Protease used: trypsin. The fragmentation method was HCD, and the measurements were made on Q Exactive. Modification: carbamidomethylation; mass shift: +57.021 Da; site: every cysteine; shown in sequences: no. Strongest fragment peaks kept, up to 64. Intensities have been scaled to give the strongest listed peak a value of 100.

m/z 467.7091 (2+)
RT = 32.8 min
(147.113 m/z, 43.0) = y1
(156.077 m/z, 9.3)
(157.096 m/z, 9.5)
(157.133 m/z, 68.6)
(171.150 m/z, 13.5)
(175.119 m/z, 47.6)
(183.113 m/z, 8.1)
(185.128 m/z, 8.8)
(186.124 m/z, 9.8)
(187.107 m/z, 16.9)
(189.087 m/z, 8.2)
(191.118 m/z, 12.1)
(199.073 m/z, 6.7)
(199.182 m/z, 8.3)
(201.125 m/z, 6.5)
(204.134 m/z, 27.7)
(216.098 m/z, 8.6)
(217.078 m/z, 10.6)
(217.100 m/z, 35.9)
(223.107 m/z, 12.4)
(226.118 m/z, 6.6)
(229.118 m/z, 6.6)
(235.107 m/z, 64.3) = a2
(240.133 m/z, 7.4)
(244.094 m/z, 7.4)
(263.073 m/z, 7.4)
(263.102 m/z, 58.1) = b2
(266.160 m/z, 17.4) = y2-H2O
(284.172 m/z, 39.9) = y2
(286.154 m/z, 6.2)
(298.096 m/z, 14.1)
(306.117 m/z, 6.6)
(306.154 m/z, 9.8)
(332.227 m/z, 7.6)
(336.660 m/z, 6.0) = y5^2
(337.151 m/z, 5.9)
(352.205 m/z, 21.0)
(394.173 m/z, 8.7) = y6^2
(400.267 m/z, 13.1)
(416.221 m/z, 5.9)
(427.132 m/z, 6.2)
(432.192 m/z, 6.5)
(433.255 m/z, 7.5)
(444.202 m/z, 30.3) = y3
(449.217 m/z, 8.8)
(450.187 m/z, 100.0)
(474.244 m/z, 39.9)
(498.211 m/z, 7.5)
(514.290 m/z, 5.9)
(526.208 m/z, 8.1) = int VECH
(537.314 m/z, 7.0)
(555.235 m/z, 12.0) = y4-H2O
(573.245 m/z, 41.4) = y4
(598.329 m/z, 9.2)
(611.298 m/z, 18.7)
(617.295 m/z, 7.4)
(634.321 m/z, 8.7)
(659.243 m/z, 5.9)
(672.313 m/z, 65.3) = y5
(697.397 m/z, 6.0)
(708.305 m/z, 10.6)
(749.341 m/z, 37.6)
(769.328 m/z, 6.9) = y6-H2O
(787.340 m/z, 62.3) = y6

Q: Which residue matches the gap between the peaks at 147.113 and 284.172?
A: The spacing comes out at 137.059. That corresponds to histidine (H), residue mass 137.059.

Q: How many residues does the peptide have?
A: 7 residues in total.

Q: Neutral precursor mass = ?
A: The neutral mass is 933.404 Da, from (m/z − 1.00728) × 2.

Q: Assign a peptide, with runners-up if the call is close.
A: FDVECHK, 99%

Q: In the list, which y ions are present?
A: y1, y2, y3, y4, y5 and y6.

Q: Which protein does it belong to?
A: Cytochrome P450 3A1 (Cyp3a1, P04800), residues 60 to 66 (shared; other genes: 1).

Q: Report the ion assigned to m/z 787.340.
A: m/z 787.340 is assigned as y6, that is, the last 6 residues (DVECHK), charge 1+.

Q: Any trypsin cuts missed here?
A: No missed sites.